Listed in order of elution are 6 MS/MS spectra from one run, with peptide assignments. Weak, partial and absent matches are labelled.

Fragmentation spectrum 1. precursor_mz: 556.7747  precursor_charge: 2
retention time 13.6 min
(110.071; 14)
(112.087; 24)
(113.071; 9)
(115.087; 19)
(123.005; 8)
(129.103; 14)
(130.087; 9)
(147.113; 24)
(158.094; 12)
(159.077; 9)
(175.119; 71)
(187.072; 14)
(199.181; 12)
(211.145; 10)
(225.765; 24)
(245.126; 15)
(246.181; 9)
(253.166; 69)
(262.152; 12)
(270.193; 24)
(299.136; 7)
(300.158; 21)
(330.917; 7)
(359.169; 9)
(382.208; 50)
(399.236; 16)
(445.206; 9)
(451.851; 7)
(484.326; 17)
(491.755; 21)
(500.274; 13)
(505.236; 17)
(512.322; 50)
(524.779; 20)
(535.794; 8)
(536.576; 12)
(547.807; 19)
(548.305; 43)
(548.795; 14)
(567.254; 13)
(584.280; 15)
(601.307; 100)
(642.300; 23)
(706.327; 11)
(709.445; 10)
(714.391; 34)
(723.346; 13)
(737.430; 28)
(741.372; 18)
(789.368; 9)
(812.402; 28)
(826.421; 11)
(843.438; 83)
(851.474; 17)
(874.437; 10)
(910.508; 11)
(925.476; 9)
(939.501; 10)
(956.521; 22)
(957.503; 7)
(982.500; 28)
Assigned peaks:
- 175.119: y1
- 812.402: y7
- 112.087: imm R-NH3
- 642.300: y5
- 300.158: b3
- 741.372: y6
- 505.236: y4
- 110.071: imm H
- 187.072: b2
- 723.346: y6-H2O
- 158.094: y1-NH3
- 925.476: y8
- 159.077: a2
Match: DAIAVHNTDR at M+1 [0.90]

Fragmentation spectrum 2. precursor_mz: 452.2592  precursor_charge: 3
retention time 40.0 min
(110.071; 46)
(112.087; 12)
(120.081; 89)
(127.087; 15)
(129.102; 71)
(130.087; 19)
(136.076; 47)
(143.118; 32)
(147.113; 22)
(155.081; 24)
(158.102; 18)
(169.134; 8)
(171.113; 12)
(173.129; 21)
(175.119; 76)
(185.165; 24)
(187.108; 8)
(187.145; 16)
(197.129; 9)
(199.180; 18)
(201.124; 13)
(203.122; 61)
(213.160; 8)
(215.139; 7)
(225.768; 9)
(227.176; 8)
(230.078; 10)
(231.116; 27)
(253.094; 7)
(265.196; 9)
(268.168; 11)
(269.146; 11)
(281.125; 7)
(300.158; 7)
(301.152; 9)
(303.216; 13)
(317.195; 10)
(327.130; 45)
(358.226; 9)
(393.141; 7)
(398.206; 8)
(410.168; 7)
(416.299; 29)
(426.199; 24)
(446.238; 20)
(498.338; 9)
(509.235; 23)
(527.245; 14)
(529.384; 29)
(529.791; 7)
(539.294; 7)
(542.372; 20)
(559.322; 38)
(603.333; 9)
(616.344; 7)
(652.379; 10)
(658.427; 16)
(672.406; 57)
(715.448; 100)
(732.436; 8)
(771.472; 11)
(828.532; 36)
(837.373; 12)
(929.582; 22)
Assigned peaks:
- 715.448: y6
- 175.119: y1
- 327.130: b4
- 828.532: y7
- 529.384: y4
- 416.299: y3
- 426.199: b5
- 155.081: b2
- 509.235: b6-H2O
- 929.582: y8
- 658.427: y5
- 127.087: a2
- 527.245: b6
- 303.216: y2
- 112.087: imm R-NH3
- 230.078: internal-GGD
- 265.196: y4++
- 358.226: y6++
- 398.206: a5
- 300.158: internal-LGE
Match: PGGDVTLGELLKR [0.99]

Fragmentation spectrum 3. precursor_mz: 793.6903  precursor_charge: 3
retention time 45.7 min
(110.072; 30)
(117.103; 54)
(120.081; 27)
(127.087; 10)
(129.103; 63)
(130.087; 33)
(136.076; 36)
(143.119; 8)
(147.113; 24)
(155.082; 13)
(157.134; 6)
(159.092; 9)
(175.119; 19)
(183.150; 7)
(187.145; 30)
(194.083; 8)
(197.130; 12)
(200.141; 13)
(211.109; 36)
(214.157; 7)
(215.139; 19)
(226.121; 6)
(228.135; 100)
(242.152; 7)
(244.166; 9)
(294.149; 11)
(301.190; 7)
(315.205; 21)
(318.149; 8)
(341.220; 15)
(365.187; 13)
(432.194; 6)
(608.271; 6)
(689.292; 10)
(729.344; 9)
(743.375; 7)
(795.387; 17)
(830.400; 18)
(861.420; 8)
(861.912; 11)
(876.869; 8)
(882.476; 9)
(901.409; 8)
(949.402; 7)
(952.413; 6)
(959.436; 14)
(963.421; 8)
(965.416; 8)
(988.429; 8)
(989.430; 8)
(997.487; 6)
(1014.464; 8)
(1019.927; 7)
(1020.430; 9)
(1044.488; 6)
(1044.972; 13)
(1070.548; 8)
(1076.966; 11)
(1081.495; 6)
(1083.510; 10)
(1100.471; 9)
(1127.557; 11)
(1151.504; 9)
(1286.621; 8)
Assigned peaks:
- 228.135: b2
- 129.103: y1-H2O
- 211.109: b2-NH3
- 136.076: imm Y
- 130.087: y1-NH3
- 147.113: y1
- 341.220: b3
- 200.141: a2
- 365.187: y3
- 294.149: y2
- 1020.430: y19++ isotope
- 1100.471: y10
- 242.152: internal-ALG
- 301.190: y3-CH4SO
- 1019.927: y19++
- 608.271: y5
Match: VQLADTYMSQAALGDANQDAM(+15.99)K + a sodium ion in place of a proton (+21.982 Da) (site open) [0.40]

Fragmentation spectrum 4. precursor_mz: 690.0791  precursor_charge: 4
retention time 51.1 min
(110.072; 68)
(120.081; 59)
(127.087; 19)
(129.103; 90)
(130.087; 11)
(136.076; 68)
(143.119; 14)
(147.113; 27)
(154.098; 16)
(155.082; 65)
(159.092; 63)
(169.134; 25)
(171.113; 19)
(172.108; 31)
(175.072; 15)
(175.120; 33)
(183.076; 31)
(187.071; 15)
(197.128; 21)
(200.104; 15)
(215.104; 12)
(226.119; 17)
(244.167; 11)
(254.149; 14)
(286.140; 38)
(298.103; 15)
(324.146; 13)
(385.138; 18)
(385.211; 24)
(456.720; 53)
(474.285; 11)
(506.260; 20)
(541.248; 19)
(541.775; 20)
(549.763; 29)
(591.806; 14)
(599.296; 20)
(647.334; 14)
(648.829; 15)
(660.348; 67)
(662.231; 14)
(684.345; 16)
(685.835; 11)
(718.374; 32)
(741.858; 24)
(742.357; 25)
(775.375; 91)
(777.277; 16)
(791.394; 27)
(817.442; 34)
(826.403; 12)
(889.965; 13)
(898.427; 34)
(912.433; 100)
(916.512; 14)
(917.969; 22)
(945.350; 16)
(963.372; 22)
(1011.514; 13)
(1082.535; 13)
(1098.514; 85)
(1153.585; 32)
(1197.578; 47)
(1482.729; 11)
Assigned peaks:
- 1098.514: b22++
- 110.072: imm H
- 120.081: imm F
- 175.120: y1
- 742.357: y15++
- 506.260: b10++
- 1011.514: b10
Match: MPGLNAAREAFDDTAGAAEHVAAN(+0.98)SLR at M+1 [0.15] or MPGLNAAREAFDDTAGAAEHVAANSLR at M+2 [0.15] or STSSGSTTTPLRGRADYGGADQLENSK at M+1 [0.05]

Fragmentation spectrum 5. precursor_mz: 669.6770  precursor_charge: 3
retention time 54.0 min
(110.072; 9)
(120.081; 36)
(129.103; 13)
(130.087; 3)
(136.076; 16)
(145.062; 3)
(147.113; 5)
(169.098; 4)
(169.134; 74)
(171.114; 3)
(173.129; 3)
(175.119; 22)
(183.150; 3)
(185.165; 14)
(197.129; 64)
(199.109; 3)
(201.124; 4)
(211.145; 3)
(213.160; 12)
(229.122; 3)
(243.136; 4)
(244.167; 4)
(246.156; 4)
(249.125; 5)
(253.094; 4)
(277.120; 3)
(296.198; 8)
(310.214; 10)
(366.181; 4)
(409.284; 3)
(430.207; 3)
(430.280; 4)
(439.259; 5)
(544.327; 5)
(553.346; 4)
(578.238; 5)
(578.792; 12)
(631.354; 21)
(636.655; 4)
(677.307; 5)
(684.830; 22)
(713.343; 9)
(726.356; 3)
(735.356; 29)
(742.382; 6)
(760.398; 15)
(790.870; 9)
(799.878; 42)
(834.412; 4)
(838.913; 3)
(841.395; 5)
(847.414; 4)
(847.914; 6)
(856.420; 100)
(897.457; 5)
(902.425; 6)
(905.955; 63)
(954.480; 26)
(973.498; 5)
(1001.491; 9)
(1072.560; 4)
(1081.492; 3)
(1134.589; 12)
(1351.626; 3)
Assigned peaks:
- 856.420: y16++
- 169.134: a2
- 197.129: b2
- 905.955: y17++
- 799.878: y15++
- 120.081: imm F
- 735.356: y14++
- 954.480: y18++
- 175.119: y1
- 684.830: y13++
- 631.354: y6
- 760.398: y7
- 185.165: internal-VL-CO
- 213.160: internal-VL
- 1134.589: y11
- 310.214: internal-PVL
- 1001.491: b10
- 790.870: y15-H2O++
- 296.198: b3
- 847.914: y16-NH3++
- 742.382: y7-H2O
- 249.125: internal-FE-CO
- 544.327: y5
- 439.259: internal-PVLE
- 973.498: a10
- 243.136: internal-LE
- 430.280: y4
- 847.414: y16-H2O++
- 246.156: y2
- 636.655: y18+++
- 726.356: y14-H2O++
- 277.120: internal-FE
- 1351.626: y13-NH3
- 199.109: internal-TP
- 409.284: b4
- 171.114: internal-AV
Match: VPVLETPDGAVFESNAIAR + a sodium ion in place of a proton (+21.982 Da) (site open) [0.90]

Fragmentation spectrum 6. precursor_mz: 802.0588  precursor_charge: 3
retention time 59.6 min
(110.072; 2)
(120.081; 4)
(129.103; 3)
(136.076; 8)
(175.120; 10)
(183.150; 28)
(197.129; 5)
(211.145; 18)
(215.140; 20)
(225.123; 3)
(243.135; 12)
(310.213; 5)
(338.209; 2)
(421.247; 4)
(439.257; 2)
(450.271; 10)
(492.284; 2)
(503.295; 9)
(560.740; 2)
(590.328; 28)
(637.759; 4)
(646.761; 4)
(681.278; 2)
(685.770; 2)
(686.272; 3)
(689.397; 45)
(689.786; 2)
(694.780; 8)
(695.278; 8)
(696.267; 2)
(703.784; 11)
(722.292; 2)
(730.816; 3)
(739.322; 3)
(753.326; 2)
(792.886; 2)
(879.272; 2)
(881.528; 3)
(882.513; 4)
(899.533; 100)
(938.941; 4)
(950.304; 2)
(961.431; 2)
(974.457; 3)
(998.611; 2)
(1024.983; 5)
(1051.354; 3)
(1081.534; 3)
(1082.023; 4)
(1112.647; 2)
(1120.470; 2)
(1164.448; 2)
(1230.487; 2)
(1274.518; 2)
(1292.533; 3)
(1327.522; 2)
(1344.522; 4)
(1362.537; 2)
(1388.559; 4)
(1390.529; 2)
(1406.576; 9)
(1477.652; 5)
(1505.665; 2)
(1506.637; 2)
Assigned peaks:
- 899.533: y9
- 689.397: y7
- 590.328: y6
- 183.150: internal-PI-CO
- 215.140: a2
- 211.145: internal-PI
- 243.135: b2
- 175.120: y1
- 450.271: y9++
- 503.295: y5
- 1406.576: b12
- 136.076: imm Y
- 1024.983: y19++
- 197.129: internal-VP
- 310.213: internal-VPI
- 1388.559: b12-H2O
- 938.941: y17++
- 882.513: y9-NH3
- 974.457: y18++
- 1292.533: b11
- 1081.534: y20++
- 881.528: y9-H2O
- 225.123: b2-H2O
- 1112.647: y11
- 439.257: b4-H2O
- 1274.518: b11-H2O
- 998.611: y10
- 338.209: b3-H2O
Match: ELLTAYEYDGDNVPIVSGSALR + a sodium ion in place of a proton (+21.982 Da) (site open) [0.90]

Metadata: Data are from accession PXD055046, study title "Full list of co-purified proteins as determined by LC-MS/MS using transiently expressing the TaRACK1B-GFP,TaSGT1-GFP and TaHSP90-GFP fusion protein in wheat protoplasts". Source organism: Triticum aestivum. The sample: material: protoplasts; genotype: transient expression of TaSGT1-GFP; treatment: bait TaSGT1-GFP; time: 16 h after transfection; extract: immunoprecipitation eluate. Digestion of the proteins employed trypsin. For these spectra the fragmentation method was HCD.